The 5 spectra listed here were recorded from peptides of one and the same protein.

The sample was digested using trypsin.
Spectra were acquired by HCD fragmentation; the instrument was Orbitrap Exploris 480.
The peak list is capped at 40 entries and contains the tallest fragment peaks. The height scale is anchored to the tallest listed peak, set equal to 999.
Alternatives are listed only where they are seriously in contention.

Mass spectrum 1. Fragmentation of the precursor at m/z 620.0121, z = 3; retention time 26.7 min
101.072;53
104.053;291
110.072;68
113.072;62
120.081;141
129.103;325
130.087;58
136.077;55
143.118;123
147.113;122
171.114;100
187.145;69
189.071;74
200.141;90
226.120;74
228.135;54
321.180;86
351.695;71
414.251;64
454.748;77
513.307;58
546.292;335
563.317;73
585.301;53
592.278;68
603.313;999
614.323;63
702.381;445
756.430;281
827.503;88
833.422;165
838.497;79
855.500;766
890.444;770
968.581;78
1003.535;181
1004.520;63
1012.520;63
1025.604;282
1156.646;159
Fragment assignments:
101.072 imm(Q)
104.053 imm(M)
129.103 y1-H2O
130.087 y1-NH3
143.118 IG-CO internal
147.113 y1
171.114 IG internal
189.071 GM internal
226.120 PQ internal
321.180 y3
351.695 y7^2+
513.307 b10^2+
546.292 y5
585.301 y6-H2O
603.313 y6
702.381 y7
756.430 b7
827.503 a8
833.422 y8
855.500 b8
890.444 y9
968.581 b9
1003.535 y10
1025.604 b10
1156.646 b11
Match: KLITQDGVIGMVGPQSSK
Match confidence: 99%

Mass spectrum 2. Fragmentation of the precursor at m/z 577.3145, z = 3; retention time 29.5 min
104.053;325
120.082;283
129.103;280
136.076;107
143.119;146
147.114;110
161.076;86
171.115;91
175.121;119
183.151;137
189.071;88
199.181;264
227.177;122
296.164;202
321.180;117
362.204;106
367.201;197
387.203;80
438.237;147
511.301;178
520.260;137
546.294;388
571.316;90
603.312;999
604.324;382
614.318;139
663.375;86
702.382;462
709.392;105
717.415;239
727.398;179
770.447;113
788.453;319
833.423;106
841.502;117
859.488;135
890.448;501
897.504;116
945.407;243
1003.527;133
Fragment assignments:
104.053 imm(M)
129.103 y1-H2O
143.119 IG-CO internal
147.114 y1
161.076 GM-CO internal
171.115 IG internal
189.071 GM internal
199.181 a2
227.177 b2
321.180 y3
546.294 y5
571.316 b5
603.312 y6
702.382 y7
709.392 b7-H2O
727.398 b7
833.423 y8
890.448 y9
897.504 b9
1003.527 y10
Match: LITQDGVIGMVGPQSSK
Match confidence: 99%

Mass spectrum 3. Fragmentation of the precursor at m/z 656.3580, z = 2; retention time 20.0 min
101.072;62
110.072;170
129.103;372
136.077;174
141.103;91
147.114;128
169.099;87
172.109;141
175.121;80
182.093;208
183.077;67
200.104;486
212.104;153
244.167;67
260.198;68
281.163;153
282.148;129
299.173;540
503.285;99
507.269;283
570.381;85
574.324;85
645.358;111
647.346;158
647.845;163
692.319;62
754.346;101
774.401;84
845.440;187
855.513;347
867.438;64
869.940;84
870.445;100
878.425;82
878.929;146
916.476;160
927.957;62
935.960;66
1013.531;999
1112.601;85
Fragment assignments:
101.072 a1
129.103 y1-H2O
141.103 PA-CO internal
147.114 y1
169.099 PA internal
172.109 a2
182.093 b2-H2O
183.077 b2-NH3
200.104 b2
260.198 y2
281.163 b3-H2O
282.148 b3-NH3
299.173 b3
503.285 y4
507.269 y10^2+
574.324 y5
645.358 y6
647.346 precursor-H2O^2+
647.845 precursor-NH3^2+
774.401 y7
845.440 y8
916.476 y9
1013.531 y10
1112.601 y11
Match: QAVPAAEAANELK
Match confidence: 90%

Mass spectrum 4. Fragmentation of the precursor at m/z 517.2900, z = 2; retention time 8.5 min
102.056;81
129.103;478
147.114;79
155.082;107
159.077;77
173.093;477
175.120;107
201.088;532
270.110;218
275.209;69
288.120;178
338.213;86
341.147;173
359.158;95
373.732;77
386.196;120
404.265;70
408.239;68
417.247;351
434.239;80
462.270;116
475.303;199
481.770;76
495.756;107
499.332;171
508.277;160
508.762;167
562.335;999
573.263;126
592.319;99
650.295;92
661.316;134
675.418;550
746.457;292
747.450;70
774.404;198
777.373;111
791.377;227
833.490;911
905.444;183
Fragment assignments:
102.056 imm(E)
129.103 y1-H2O
147.114 y1
159.077 SA internal
173.093 a2
201.088 b2
270.110 b3-H2O
288.120 b3
338.213 y6^2+
341.147 b4-H2O
359.158 b4
373.732 y7^2+
404.265 y3
408.239 y8-H2O^2+
417.247 y8^2+
475.303 y4
481.770 y9^2+
562.335 y5
675.418 y6
746.457 y7
833.490 y8
Match: AESALSATRK
Match confidence: 99%

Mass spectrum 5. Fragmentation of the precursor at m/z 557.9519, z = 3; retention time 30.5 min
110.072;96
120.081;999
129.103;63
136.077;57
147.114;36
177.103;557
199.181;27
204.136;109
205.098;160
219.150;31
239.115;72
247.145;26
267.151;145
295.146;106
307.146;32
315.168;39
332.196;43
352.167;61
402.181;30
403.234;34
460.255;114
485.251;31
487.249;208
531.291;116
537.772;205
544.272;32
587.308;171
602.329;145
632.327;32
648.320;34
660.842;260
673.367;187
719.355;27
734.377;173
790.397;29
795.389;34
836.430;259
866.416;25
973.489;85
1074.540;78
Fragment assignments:
110.072 imm(H)
120.081 imm(F)
129.103 y1-H2O
136.077 imm(Y)
147.114 y1
177.103 a2
204.136 y2
205.098 b2
219.150 FV-CO internal
239.115 TH internal
247.145 FV internal
267.151 FF-CO internal
295.146 FF internal
315.168 y3-NH3
332.196 y3
352.167 b3
402.181 THY internal
403.234 y4
460.255 y5
485.251 FVTH internal
487.249 y10^2+
531.291 y6
537.772 y11^2+
587.308 y12^2+
602.329 y7
660.842 y13^2+
673.367 y8
734.377 y14^2+
836.430 y9
973.489 y10
1074.540 y11
Match: GFFFVTHYAAAGAQGK
Match confidence: 99%

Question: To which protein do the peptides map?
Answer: Branched-chain amino acid ABC transporter substrate-binding protein (C3Y92_15025, A0A4P6HST2, Solidesulfovibrio carbinolicus).

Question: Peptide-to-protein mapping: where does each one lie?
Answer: AESALSATRK (81-90), KLITQDGVIGMVGPQSSK (90-107), LITQDGVIGMVGPQSSK (91-107), QAVPAAEAANELK (108-120), GFFFVTHYAAAGAQGK (272-287).

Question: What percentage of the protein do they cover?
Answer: The peptides include 56 of the 388 residues of the protein (14%).